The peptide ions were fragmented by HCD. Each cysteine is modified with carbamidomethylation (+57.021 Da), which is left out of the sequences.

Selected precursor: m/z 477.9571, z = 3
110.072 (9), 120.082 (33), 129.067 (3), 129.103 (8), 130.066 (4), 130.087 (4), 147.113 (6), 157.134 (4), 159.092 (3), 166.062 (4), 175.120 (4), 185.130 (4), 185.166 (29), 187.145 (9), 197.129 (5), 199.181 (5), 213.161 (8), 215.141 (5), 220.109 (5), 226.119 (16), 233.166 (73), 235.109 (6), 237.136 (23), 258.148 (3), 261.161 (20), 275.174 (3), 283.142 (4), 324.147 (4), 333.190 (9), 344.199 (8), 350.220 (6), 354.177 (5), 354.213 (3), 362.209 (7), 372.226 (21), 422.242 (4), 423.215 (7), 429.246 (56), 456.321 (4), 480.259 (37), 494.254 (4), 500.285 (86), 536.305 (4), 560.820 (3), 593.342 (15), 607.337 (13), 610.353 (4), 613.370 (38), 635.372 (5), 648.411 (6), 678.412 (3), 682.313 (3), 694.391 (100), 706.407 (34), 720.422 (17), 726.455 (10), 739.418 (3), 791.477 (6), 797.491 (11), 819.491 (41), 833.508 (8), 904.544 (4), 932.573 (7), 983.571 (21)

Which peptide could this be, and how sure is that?
VLVHWALLAGPQK (99%)

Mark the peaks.
500.285 y5 | 429.246 y4 | 819.491 b7 | 613.370 y6 | 706.407 b6 | 185.166 a2 | 237.136 internal VH | 372.226 y3 | 983.571 y9 | 226.119 internal PQ | 797.491 y8 | 726.455 y7 | 110.072 imm. H | 213.161 b2 | 129.103 y1-H2O | 423.215 internal VHW | 932.573 b8 | 147.113 y1 | 350.220 internal LVH | 354.177 internal AGPQ | 635.372 b5 | 130.087 y1-NH3 | 494.254 internal VHWA | 157.134 internal AL-CO | 324.147 internal HW | 610.353 y11²⁺ | 185.130 internal AL | 283.142 internal GPQ | 678.412 a6 | 354.213 y3-H2O | 159.092 imm. W | 275.174 y2 | 560.820 y10²⁺ | 129.067 internal AG | 258.148 y2-NH3